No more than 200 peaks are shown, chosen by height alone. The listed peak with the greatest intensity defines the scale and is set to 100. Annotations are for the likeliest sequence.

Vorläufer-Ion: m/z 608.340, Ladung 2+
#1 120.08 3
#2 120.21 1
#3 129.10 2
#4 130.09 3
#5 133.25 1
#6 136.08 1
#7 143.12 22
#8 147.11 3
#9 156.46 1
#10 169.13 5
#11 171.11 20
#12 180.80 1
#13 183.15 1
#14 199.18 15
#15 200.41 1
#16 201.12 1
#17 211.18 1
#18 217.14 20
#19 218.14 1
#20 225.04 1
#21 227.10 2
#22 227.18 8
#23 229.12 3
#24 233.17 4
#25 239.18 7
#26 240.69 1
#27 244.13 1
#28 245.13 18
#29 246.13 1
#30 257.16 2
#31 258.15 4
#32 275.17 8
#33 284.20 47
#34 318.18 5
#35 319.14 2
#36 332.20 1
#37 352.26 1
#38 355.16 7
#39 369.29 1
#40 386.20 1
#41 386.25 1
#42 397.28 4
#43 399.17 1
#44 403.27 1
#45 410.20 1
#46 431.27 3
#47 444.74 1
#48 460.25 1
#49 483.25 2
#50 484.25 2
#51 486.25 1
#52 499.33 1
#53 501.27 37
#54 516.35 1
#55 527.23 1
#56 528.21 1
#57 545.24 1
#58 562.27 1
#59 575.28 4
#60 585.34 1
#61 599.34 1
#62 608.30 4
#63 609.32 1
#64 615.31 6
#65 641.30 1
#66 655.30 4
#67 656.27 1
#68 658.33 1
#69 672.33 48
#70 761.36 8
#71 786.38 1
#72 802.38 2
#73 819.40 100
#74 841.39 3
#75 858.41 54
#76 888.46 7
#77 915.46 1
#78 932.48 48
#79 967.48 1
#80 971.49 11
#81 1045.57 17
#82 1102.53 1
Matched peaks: imm. F at 120.08 | y1-H2O at 129.10 | y1-NH3 at 130.09 | a2 at 143.12 | y1 at 147.11 | b2 at 171.11 | internal IL-CO at 199.18 | internal PE at 227.10 | internal IL at 227.18 | y2-H2O at 257.16 | y2-NH3 at 258.15 | y2 at 275.17 | b3 at 284.20 | internal LFG at 318.18 | internal FGN at 319.14 | internal PEQ at 355.16 | a4 at 369.29 | b4 at 397.28 | y7^2 at 410.20 | internal LLFG at 431.27 | y4-H2O at 483.25 | y4-NH3 at 484.25 | y4 at 501.27 | precursor-H2O^2 at 599.34 | y5 at 615.31 | y6 at 672.33 | y7-NH3 at 802.38 | y7 at 819.40 | y8-NH3 at 915.46 | y8 at 932.48 | y9 at 1045.57
Suggested sequence: GILLFGNPEQK (confidence 0.99)
Modifications: none
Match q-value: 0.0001
Neutral mass: 1214.665 Da
Stretches of unproven order: G1-I2, P8-E9

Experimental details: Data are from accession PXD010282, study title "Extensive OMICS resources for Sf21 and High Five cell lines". Organisms in this study: Spodoptera frugiperda and Trichoplusia ni. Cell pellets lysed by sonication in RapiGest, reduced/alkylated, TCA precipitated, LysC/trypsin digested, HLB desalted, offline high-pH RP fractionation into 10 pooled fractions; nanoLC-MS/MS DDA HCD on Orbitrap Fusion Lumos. Conditions of this sample: strain: High Five; material: cells; extract: tryptic peptides, high pH reversed-phase prefractionated; method: MaxQuant Andromeda peak list, HCD FTMS. Digested with trypsin. Where isotope peaks gave a fragment's charge, it was converted to its singly charged m/z.